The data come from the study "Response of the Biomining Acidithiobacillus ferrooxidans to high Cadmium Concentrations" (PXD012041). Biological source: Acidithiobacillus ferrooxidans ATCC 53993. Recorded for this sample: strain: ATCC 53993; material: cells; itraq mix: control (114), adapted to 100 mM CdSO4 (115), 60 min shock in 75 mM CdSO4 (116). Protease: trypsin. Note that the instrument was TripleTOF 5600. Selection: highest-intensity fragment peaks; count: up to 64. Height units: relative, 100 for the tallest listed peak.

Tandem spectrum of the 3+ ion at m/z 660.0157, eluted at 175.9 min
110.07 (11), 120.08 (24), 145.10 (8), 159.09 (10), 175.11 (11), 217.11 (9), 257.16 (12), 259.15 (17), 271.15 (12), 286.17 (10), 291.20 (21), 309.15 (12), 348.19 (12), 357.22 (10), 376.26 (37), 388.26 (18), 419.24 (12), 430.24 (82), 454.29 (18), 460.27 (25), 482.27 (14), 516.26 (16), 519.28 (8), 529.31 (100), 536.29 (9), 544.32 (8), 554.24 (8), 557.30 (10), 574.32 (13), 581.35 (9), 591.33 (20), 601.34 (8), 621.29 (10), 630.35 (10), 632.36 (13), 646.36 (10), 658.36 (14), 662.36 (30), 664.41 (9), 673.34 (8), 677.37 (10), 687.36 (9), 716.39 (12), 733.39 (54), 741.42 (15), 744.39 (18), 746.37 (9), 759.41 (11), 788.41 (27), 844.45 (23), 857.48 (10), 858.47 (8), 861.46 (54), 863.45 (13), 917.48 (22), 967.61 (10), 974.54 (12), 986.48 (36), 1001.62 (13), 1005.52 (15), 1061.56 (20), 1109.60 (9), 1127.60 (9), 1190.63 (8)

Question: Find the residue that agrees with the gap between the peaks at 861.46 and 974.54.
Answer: The residue mass of leucine or isoleucine (L/I) is 113.08, which matches the gap of 113.08.

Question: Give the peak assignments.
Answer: y5 at 591.33, y6 at 662.36, y7 at 733.39, y8 at 861.46, y9 at 974.54, y10 at 1061.56, y11 at 1190.63, b3 at 430.24, b4 at 529.31, b6 at 788.41, y2-17 at 257.16, b8-18 at 986.48

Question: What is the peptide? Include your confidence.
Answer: [iTRAQ4plex]-LGDVMQESIQAAMSVVR
How sure: very strong, 99%